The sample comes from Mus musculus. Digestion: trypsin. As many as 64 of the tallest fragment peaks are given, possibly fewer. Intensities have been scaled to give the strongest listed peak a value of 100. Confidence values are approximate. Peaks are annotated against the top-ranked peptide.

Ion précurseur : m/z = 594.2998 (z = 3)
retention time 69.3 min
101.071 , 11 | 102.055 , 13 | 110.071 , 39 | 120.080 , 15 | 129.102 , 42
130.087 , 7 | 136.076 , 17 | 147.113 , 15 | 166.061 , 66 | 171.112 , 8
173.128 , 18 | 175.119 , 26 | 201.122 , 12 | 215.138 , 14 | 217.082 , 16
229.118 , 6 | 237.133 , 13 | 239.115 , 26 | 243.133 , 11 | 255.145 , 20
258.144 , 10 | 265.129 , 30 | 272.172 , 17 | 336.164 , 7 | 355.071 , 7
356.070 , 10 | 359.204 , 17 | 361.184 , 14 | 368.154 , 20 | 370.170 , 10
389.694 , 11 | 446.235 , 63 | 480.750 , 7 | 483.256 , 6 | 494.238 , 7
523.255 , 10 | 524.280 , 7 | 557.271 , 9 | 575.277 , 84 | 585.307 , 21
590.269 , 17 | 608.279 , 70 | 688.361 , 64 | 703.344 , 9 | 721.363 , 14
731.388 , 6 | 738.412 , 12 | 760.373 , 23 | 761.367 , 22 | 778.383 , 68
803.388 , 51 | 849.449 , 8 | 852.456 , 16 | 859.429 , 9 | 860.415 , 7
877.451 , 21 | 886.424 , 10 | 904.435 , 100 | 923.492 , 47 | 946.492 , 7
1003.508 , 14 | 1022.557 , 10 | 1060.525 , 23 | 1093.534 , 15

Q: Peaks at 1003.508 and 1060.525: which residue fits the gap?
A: Gap: 57.017 | Match: glycine (G) | Residue mass: 57.021

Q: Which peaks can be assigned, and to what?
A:
| m/z | ion |
|---|---|
| 175.12 | y1 |
| 272.17 | y2 |
| 359.20 | y3 |
| 446.24 | y4 |
| 575.28 | y5 |
| 688.36 | y6 |
| 803.39 | y7 |
| 904.44 | y8 |
| 1003.51 | y9 |
| 1060.53 | y10 |
| 239.12 | b2 |
| 336.16 | b3 |
| 494.24 | b5 |
| 608.28 | b6 |
| 721.36 | b7 |
| 361.18 | b7^2+ |
| 778.38 | b8 |
| 389.69 | b8^2+ |
| 877.45 | b9 |
| 1093.53 | b11 |
| 255.15 | y2-NH3 |
| 557.27 | y5-H2O |
| 886.42 | y8-H2O |
| 590.27 | b6-H2O |
| 703.34 | b7-H2O |
| 760.37 | b8-H2O |
| 480.75 | b10-H2O^2+ |
| 171.11 | internal LG |
| 173.13 | internal VT-CO |
| 201.12 | internal VT |
| 215.14 | internal LE-CO |
| 217.08 | internal TD |
| 229.12 | internal DL |
| 243.13 | internal LE |
| 258.14 | internal GVT |
| 370.17 | internal PTGN |
| 483.26 | internal PTGNL |
| 102.06 | imm. E |
| 110.07 | imm. H |

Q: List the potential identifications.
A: HTPTGNLGVTDLESSPR, probability 99%